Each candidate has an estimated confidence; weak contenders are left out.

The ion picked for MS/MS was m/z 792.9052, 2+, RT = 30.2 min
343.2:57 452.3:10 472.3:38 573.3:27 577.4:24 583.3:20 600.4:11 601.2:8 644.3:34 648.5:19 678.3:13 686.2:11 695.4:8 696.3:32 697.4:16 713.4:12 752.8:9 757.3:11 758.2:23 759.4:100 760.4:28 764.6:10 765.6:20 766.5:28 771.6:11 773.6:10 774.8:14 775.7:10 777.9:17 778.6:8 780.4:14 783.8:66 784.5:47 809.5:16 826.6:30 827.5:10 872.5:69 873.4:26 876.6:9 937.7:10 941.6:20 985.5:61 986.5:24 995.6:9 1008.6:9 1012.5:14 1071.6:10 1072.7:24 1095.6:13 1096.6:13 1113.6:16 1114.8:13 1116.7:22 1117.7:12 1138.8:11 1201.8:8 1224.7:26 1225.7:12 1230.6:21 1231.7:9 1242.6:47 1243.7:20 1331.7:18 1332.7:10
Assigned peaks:
343.2: y3+
472.3: y4+
573.3: y5+
644.3: y6+
759.4: y7+
872.5: y8+
985.5: y9+
1116.7: y10+
1230.6: y11+
1331.7: y12+
764.6: y14++
600.4: b6+
713.4: b7+
826.6: b8+
941.6: b9+
1012.5: b10+
1113.6: b11+
1242.6: b12+
452.3: b5-NH3+
583.3: b6-NH3+
695.4: b7-H2O+
696.3: b7-NH3+
809.5: b8-NH3+
1095.6: b11-H2O+
1096.6: b11-NH3+
1224.7: b12-H2O+
783.8: p-H2O++
697.4: b7-NH3+ isotope
760.4: y7+ isotope
827.5: b8+ isotope
873.4: y8+ isotope
986.5: y9+ isotope
1114.8: b11+ isotope
1117.7: y10+ isotope
1225.7: b12-H2O+ isotope
1231.7: y11+ isotope
1243.7: b12+ isotope
1332.7: y12+ isotope
Interpretation: GPVTNMLIDATEPAR
Confidence: 99%
Chemical formula: C67H113N19O23S | Theoretical neutral mass: 1583.7977 Da | Matched intensity: 72% | Backbone bonds with an ion: 11 of 14 | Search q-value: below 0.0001 | Order taken from the database: P2-V3, P13-R15

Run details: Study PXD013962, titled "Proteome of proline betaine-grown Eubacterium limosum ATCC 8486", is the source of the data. organism=Eubacterium limosum. The sample: strain: ATCC 8486; material: cells; medium: defined medium with 50 mM proline betaine; treatment: growth substrate proline betaine. The protease used was trypsin. What were the spectra measured on? Orbitrap Fusion. Expect fragment mass errors of up to 0.5 m/z.